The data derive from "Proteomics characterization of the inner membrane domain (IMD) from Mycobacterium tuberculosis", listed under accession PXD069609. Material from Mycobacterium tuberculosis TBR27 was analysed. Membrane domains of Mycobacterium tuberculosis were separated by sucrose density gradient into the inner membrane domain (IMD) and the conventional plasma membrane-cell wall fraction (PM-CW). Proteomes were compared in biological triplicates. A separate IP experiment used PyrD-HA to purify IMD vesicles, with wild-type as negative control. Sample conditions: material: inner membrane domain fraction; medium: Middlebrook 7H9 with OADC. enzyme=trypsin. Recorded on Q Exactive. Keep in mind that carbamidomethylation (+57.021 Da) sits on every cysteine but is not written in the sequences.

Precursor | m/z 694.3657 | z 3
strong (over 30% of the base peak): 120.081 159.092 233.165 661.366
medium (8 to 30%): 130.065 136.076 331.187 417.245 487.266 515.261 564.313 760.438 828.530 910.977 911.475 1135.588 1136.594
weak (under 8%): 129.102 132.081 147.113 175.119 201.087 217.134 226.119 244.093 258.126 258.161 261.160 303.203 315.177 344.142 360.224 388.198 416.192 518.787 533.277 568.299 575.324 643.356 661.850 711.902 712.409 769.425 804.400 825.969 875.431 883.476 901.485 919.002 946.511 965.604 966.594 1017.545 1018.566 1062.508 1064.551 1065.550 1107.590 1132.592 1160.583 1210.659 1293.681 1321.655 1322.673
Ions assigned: 120.081 is imm(F), 129.102 is y1-H2O, 136.076 is imm(Y), 147.113 is y1, 159.092 is imm(W), 226.119 is internal PQ, 233.165 is a2, 258.126 is internal AW, 258.161 is internal TR, 261.160 is b2, 303.203 is y3, 315.177 is internal GTR, 331.187 is y7^2, 360.224 is y4, 416.192 is internal PFGGG, 417.245 is y5, 515.261 is internal PFGGGV, 564.313 is y6, 568.299 is b10^2, 575.324 is b5, 661.366 is y7, 760.438 is y8, 883.476 is b8-H2O, 901.485 is b8, 910.977 is y17^2, 911.475 is y17^2+i, 946.511 is y9, 1017.545 is y10, 1064.551 is b9, 1065.550 is b9+i, 1107.590 is a10, 1135.588 is b10, 1136.594 is b10+i
Putative peptide: FLGTRPQTYAWVPFGGGVK (prob. 90%)
Modified residues: none
Molecular formula: C100H145N25O24
Calculated mass: 2080.0894 Da
Precursor error: -6.8 ppm
Intensity explained: 75%
Protein match: Putative cytochrome P450 137 (cyp137, P9WPM5)
Position in protein: 402-420
Neutral mass: 2080.075 Da